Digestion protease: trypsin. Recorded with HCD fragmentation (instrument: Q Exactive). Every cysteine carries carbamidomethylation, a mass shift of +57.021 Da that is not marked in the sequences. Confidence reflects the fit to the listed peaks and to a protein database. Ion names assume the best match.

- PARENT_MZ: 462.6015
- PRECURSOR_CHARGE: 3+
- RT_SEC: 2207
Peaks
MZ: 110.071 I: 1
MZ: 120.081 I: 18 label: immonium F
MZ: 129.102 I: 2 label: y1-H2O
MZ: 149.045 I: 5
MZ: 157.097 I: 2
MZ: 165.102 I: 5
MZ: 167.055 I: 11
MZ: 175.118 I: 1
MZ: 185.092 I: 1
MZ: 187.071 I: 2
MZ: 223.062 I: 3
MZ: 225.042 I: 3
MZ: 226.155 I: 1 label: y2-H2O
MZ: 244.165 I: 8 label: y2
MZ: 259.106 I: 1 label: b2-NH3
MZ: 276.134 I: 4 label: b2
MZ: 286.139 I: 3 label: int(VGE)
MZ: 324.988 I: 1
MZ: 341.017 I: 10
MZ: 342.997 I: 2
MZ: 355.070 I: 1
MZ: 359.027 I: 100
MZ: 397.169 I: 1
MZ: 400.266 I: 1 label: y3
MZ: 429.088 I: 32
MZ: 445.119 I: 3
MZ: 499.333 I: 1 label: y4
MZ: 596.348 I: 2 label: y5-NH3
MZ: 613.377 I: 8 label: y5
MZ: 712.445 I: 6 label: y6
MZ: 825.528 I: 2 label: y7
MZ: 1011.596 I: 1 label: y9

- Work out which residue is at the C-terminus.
  Lysine, written K.

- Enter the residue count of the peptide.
  12 residues in total.

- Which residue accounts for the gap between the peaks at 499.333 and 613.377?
  The difference is 114.044, which corresponds to asparagine (N), residue mass 114.043.

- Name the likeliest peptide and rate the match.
  FQVGEIVNVRPK
Est. probability: 99%

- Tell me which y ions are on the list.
  y2, y3, y4, y5, y6, y7 and y9.

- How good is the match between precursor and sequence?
  Calc. m/z 462.6015, error 0.0 ppm.